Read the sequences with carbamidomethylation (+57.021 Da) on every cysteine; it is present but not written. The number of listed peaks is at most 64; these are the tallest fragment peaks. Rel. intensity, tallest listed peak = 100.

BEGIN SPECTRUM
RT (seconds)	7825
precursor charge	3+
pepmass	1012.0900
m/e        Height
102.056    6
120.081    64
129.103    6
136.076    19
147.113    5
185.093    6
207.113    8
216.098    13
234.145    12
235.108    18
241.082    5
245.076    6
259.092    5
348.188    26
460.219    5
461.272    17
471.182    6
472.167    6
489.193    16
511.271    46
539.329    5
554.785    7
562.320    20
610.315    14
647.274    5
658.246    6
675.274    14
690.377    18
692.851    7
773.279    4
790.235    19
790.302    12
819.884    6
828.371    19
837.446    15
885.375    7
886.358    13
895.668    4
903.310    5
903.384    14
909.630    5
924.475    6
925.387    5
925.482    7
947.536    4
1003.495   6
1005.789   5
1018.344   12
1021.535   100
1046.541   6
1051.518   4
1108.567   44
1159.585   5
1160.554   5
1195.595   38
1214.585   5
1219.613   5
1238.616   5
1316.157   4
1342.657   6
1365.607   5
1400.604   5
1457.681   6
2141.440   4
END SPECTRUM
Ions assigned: 102.06 imm E, 120.08 imm F, 129.10 y1-H2O, 147.11 y1, 185.09 internal SP, 207.11 internal FS-CO, 216.10 b2, 234.15 y2, 235.11 internal FS, 241.08 internal EE-H2O, 245.08 internal DE, 259.09 internal EE, 348.19 y3, 460.22 internal PSFQ, 461.27 y4, 471.18 b5-H2O, 472.17 b5-NH3, 489.19 b5, 511.27 y9²⁺, 554.79 y10²⁺, 562.32 y5, 647.27 a6, 658.25 b6-NH3, 675.27 b6, 690.38 y6, 773.28 b7-NH3, 790.30 b7, 837.45 y7, 885.38 b8-H2O, 886.36 b8-NH3, 903.38 b8, 924.48 y8, 925.48 y8 iso1, 1021.54 y9, 1108.57 y10, 1195.60 y11, 1342.66 y12, 1457.68 y13
Peptide: NTSDAWDIGDDEEEDFSSPSFQTLNSK
P(correct): 90%
Chemical formula: C128H184N32O54
Cleavages seen: 18 of 26
Source protein: TBC1 domain family member 22B (TBC1D22B, Q9NU19)
Residues: 65-91
Precursor neutral mass: 3033.248 Da

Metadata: The sample was taken from Homo sapiens. Recorded for this sample: strain: K562; material: cytoplasmic fraction; extract: total protein; method: nanoLC-MS/MS Q Exactive Plus, data-dependent. The sample was digested using trypsin. Precursor fragmentation: HCD.